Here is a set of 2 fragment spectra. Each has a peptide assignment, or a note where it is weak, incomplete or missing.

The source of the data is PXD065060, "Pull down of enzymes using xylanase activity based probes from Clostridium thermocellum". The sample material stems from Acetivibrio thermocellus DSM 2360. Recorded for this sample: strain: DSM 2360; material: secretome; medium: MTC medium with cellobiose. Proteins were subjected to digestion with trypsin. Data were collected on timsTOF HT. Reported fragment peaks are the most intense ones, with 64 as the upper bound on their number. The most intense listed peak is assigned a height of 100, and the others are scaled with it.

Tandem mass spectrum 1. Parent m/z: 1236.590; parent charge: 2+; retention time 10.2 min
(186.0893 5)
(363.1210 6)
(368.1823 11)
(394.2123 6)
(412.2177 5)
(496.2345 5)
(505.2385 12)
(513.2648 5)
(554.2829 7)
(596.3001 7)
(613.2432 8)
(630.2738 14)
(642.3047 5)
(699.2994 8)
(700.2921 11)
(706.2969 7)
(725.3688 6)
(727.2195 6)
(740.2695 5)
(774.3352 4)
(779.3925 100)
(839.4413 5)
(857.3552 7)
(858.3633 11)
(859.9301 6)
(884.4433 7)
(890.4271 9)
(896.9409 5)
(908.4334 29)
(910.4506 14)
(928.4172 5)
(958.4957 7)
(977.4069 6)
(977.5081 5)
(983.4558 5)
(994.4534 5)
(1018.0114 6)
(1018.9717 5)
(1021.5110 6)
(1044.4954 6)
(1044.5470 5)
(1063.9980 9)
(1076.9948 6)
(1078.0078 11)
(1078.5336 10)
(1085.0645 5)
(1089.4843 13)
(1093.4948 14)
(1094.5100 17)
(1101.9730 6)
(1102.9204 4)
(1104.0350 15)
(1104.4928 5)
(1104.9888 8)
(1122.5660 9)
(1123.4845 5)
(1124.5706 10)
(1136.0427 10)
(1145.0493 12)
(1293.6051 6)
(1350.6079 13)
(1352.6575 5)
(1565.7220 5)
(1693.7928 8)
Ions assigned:
- y(3), 368.1823
- y(5), 554.2829
- y(7), 779.3925
- y(8), 908.4334
- y(9), 1021.5110
- y(10), 1122.5660
- b(6), 630.2738
- b(8), 774.3352
- b(11), 1123.4845
- b(13), 1350.6079
- b(16), 1693.7928
- y(8)-H2O, 890.4271
- b(6)-NH3, 613.2432
- b(7)-H2O, 699.2994
- b(9)-H2O, 857.3552
- internal PQSV, 412.2177
- internal PQSVT, 513.2648
Putative IDs:
- ESDINASGTTFQVTLEPQSVTTF 0.90
Bond coverage: 9 of 22; Organism: Acetivibrio thermocellus; Cleavage: one end was not made by the enzyme; Stretches of unproven order: E1-A6, S7-G8, T9-F11, Q12-V13, P17-Q18, S19-V20, T21-F23

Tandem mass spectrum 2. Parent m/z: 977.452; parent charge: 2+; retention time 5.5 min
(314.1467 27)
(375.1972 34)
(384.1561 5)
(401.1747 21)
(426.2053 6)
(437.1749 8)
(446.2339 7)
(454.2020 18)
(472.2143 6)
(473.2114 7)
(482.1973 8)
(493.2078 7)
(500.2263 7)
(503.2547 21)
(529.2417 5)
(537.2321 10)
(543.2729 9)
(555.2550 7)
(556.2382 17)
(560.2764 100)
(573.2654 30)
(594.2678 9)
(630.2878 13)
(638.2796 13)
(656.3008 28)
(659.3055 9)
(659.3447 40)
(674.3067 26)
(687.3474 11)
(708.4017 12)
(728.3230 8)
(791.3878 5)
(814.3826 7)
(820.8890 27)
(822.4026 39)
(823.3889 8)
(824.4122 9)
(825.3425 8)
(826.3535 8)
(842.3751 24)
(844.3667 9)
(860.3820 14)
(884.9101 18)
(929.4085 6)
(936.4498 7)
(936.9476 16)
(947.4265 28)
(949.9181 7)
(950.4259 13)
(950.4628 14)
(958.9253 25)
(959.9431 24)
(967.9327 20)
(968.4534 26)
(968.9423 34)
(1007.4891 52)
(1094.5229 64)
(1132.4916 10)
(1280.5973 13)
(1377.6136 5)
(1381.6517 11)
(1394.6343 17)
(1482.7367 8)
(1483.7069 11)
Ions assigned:
- y(3), 375.1972
- y(4), 446.2339
- y(5), 503.2547
- y(6), 560.2764
- y(7), 659.3447
- y(8), 822.4026
- y(9), 950.4628
- y(10), 1007.4891
- y(11), 1094.5229
- y(12), 1280.5973
- y(13), 1381.6517
- y(16) 2+, 820.8890
- y(17) 2+, 884.9101
- b(3), 314.1467
- b(4), 401.1747
- b(5), 472.2143
- b(6), 573.2654
- b(7), 674.3067
- b(8), 860.3820
- b(9), 947.4265
- b(11), 1132.4916
- b(13), 1394.6343
- b(4)-NH3, 384.1561
- b(5)-H2O, 454.2020
- b(6)-H2O, 555.2550
- b(6)-NH3, 556.2382
- b(7)-H2O, 656.3008
- b(8)-H2O, 842.3751
- b(9)-H2O, 929.4085
- b(13)-NH3, 1377.6136
- precursor-H2O 2+, 968.4534
- precursor-NH3 2+, 968.9423
Putative IDs:
- NAQSATTWSGQYVGGAEAR 0.75
- something unlisted 0.25